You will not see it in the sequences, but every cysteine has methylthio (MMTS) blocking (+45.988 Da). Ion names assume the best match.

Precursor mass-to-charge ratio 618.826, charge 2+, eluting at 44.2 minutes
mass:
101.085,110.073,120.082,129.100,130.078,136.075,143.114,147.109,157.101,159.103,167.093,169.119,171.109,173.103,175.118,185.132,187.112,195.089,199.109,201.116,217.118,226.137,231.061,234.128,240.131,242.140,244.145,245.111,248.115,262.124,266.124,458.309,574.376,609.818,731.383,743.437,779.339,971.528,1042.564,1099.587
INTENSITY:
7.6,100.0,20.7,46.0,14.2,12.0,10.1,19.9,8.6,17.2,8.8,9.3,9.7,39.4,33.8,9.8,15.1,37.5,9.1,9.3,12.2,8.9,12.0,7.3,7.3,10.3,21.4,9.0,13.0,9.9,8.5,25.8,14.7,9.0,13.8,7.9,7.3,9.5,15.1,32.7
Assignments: immonium H at 110.073 | a2 at 167.093 | y1 at 175.118 | b2 at 195.089 | b3-H2O at 248.115 | b3 at 266.124 | y4 at 458.309 | p-H2O(2+) at 609.818 | y7 at 743.437 | b8 at 779.339 | y9 at 971.528 | y10 at 1042.564 | y11 at 1099.587
Proposed sequence: HGANNGLDIAVR
Reliability: 0.99
Other possibilities: -
Elemental formula: C51H85N19O17
Matched intensity: 45%
Cleavages seen: 6 of 11
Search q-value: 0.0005
Precursor neutral mass: 1235.637 Da
Order not fixed by the main ion series: G6-D8, I9-V11

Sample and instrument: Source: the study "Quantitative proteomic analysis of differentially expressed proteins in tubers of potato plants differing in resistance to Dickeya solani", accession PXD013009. Material from Solanum tuberosum was analysed. Lyophilized tuber tissue solubilized in ammonium bicarbonate/SDS, acetone precipitated, Lys-C and trypsin digested; nanoACQUITY BEH C18 nano-LC (5-35% acetonitrile, 180 min) coupled to Q Exactive, data-dependent MS/MS. Sample conditions: material: tuber tissue. Proteins were cut into peptides with trypsin. Mass spectrometer: Q Exactive.